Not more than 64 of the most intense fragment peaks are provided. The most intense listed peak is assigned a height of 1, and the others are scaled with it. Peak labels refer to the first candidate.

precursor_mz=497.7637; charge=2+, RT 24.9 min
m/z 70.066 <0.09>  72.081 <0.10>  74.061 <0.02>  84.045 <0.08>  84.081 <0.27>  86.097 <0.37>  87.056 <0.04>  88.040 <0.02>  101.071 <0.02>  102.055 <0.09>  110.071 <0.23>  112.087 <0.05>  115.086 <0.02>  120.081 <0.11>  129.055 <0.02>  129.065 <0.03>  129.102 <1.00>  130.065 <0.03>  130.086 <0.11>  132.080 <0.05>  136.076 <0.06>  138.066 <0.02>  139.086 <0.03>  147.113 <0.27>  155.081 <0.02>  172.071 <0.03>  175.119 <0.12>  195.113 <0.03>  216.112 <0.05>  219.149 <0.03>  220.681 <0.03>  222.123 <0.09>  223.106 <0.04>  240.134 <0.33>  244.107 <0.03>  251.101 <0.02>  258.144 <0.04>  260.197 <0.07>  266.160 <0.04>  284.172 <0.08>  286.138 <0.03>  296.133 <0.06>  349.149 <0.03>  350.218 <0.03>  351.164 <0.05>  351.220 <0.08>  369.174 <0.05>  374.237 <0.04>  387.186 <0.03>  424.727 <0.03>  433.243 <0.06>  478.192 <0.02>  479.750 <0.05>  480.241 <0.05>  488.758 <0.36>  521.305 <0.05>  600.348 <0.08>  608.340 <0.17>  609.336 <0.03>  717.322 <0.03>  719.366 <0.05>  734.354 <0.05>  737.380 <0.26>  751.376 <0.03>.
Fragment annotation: y1 +K = 147.113, y2 +L = 260.197, y3 +N = 374.237, y4 +F = 521.305, y5 +S = 608.340, y6 +E = 737.380, y7 2+ +K = 433.243, b2 +EK = 258.144, b3 +E = 387.186, y1-H2O = 129.102, y1-NH3 = 130.086, y6-H2O = 719.366, y7-NH3 2+ = 424.727, b2-H2O = 240.134, b3-H2O = 369.174, b6-H2O = 717.322, a1 = 102.055, prec-H2O 2+ = 488.758, internal SFN = 349.149, internal ESFN = 478.192, immonium E-H2O = 84.045, immonium K-NH3 = 84.081, immonium L/I = 86.097, immonium N = 87.056, immonium F = 120.081
Possible peptides:
#1 EKESFNLK: 0.99
PTMs: none
Elemental formula: C44H71N11O15
Theoretical neutral mass: 993.5131 Da
Share of listed intensity explained: 67%
From protein: E3 ubiquitin-protein ligase BRE1B (RNF40, O75150)
Protein positions: 899-906
Residues whose order the peaks leave open: none

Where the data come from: Species: Homo sapiens. Recorded for this sample: strain: HEK293; material: cell lysate; extract: GFP-Trap affinity pull-down. Digestion: trypsin. MS instrument: Q Exactive HF-X | fragmentation: HCD.